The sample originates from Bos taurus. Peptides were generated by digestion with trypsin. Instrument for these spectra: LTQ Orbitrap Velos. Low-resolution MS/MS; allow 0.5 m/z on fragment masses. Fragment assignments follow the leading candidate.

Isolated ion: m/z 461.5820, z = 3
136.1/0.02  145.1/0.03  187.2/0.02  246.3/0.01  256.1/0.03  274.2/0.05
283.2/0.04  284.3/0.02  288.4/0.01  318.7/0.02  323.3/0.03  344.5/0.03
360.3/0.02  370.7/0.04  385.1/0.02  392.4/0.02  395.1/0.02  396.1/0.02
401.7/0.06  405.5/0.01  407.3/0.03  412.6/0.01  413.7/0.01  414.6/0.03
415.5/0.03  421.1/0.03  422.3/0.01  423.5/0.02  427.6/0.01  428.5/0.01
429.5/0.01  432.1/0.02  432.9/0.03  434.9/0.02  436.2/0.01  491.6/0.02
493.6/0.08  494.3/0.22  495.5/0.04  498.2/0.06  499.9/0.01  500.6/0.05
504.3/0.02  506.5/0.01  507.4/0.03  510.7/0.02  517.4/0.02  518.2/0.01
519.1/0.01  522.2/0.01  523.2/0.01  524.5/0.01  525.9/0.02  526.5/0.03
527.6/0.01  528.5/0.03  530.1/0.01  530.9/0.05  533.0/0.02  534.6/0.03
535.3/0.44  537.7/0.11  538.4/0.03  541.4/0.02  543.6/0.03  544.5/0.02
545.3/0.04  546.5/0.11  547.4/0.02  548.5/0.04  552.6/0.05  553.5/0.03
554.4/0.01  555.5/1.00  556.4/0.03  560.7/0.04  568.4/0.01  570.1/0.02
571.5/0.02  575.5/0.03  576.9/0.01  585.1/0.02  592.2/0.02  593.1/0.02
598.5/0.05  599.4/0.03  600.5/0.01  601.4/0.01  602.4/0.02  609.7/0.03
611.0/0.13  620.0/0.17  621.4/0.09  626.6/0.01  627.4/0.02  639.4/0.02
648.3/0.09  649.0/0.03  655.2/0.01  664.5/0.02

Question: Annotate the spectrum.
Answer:
535.3,y(4)
555.5,y(9)(2+)
620.0,y(10)(2+) +E
648.3,y(11)(2+) +G
145.1,b(2) +SG
274.2,b(3) +E
546.5,y(9)-H2O(2+)
611.0,y(10)-H2O(2+)

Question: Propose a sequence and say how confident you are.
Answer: SGEPQTFTLKFK (0.99)

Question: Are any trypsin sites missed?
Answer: 1, after K10.

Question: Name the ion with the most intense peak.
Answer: m/z 555.5 is due to y(9)(2+), that is, the last 9 residues (PQTFTLKFK), charge 2+.